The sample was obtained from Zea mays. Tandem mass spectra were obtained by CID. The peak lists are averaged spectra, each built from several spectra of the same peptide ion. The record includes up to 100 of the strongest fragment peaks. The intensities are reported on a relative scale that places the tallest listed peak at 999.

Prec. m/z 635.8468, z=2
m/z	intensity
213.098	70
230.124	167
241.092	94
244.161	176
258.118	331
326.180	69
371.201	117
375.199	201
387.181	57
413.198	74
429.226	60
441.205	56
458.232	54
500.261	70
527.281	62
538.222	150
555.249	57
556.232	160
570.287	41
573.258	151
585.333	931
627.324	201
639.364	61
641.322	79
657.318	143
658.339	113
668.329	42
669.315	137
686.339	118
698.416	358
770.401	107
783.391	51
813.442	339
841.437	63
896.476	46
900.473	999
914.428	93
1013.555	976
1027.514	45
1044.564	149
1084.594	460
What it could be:
  WALSDIPIMPK [99%]
Elemental formula: C60H95N13O15S | Share of listed intensity explained: 79% | Backbone bonds with an ion: 9 of 10 | Order not fixed by the main ion series: P10-K11
Peak identities: 230.124 is a2, 244.161 is y2, 258.118 is b2, 371.201 is b3, 375.199 is y3, 387.181 is ALSD internal, 413.198 is SDIP internal, 429.226 is LSDI internal, 458.232 is b4, 555.249 is b5-H2O, 573.258 is b5, 585.333 is y5, 627.324 is parent-NH3 2+, 658.339 is a6, 668.329 is b6-H2O, 686.339 is b6, 698.416 is y6, 783.391 is b7, 813.442 is y7, 896.476 is b8, 900.473 is y8, 1013.555 is y9, 1027.514 is b9, 1084.594 is y10